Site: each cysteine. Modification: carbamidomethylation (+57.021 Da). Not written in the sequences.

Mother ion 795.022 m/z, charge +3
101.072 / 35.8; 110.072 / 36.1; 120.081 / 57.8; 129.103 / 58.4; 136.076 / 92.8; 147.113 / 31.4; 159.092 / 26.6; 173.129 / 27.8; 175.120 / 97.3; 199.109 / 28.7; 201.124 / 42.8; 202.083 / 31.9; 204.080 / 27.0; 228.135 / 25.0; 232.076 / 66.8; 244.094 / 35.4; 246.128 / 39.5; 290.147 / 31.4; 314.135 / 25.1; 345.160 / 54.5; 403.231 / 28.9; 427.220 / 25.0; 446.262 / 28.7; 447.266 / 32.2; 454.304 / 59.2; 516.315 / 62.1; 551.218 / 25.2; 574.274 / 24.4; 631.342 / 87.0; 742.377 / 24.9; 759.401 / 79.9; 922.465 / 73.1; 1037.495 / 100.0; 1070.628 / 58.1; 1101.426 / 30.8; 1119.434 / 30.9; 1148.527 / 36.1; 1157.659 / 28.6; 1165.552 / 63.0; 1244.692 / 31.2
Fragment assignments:
  1037.50 y_8
  175.12 y_1
  136.08 imm(Y)
  631.34 y_5
  759.40 y_6
  922.47 y_7
  1165.55 y_9
  516.32 y_4
  201.12 internal TV
  110.07 imm(H)
  101.07 imm(Q)
  244.09 internal QD
  202.08 b_2
  290.15 y_2
  1119.43 b_10
  1101.43 b_10-H2O
  403.23 y_3
  173.13 internal TV-CO
  159.09 imm(W)
  551.22 b_10-H2O(2+)
  228.14 internal VQ
  742.38 y_6-NH3
  574.27 y_9-H2O(2+)
Peptide matches:
- SNGM[Oxidation]WAHSMTVQDYQDLIDR | 0.60
- SNGMWAHSM[Oxidation]TVQDYQDLIDR | 0.40
Protein: Arginyl-tRNA--protein transferase 1 (ATE1, O95260); Location: 34-53; Protein's organism: Homo sapiens

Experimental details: Source organism: Homo sapiens. Recorded for this sample: material: bladder tissue; method: LC-MS/MS, Q Exactive HF. The protease used was trypsin. Peptides were fragmented with HCD.